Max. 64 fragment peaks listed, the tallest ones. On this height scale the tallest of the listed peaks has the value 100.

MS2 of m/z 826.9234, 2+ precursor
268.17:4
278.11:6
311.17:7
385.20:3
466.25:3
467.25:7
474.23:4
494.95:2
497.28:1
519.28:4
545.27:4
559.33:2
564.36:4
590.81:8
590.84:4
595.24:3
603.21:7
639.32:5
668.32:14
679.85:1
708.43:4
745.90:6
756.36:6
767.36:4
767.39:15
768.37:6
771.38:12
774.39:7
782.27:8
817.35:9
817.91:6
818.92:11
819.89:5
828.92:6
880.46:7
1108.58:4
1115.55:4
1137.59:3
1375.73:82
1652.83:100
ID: YNPVADIIVSDHGPR
Chance of being right: 99%
Alternatives: none close
Mods: none
Chemical formula: C73H113N21O23
Calculated mass: 1651.8318 Da
Intensity explained: 66%
Cleavages seen: 8 of 14
Taxon: Akkermansia muciniphila
Assigned peaks:
* 268.17 = internal PVA
* 278.11 = b2
* 311.17 = internal NPV
* 466.25 = y4
* 474.23 = b4
* 497.28 = y9^2+
* 545.27 = b5
* 668.32 = y6
* 679.85 = y13-NH3^2+
* 756.36 = b7-NH3
* 767.39 = y7
* 817.91 = precursor-H2O^2+
* 880.46 = y8
* 1108.58 = y10
* 1375.73 = y13
* 1652.83 = precursor

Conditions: The sample is from Akkermansia muciniphila ATCC BAA-835. Experimental condition: strain: ATCC BAA-835; treatment: monoculture; medium: BHI base medium; material: cell pellet; time: 24 h. Digestion: trypsin. Recorded on timsTOF Pro.